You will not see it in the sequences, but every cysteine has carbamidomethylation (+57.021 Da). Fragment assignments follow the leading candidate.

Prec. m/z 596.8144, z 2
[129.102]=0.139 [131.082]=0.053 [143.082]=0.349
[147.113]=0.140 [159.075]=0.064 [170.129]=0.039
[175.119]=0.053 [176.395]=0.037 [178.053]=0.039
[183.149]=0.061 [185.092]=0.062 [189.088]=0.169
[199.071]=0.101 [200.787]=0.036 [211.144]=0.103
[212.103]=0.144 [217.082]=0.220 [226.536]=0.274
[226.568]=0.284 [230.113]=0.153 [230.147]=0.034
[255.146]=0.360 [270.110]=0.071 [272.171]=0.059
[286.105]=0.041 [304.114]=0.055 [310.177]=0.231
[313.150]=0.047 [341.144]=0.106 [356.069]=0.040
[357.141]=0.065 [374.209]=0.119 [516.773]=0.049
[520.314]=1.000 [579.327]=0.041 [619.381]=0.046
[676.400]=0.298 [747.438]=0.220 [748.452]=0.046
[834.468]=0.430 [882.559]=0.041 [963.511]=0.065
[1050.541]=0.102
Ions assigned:
520.31	y4
834.47	y8
143.08	b2
676.40	y6
310.18	y2
747.44	y7
217.08	SE internal
189.09	SE-28 internal
230.11	b3
212.10	b3-18
147.11	y1
129.10	y1-18
374.21	PLY internal
341.14	b4-18
211.14	PL internal
1050.54	y10
199.07	SE-18 internal
963.51	y9
159.08	AS internal
183.15	PL-28 internal
304.11	SES internal
131.08	AS-28 internal
516.77	y10-18^2
619.38	y5
286.11	SES-18 internal
Top candidate: AASESAGVPLYK
Confidence: 99%
Molecular formula: C53H85N13O18 | Precursor mass error: +0.6 ppm | Intensity explained: 73% | Protein: Enolase (eno, A0A1M7RZQ5) | Protein positions: 122-133 | Species: Fervidobacterium gondwanense | Residues whose order the peaks leave open: P9-L10

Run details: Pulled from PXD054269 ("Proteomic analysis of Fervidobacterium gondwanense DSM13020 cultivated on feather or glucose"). Organism of origin: Fervidobacterium gondwanense DSM 13020. Recorded for this sample: strain: DSM 13020; genome: CP126501. Digestion protease: trypsin. Measured on Orbitrap Exploris 480.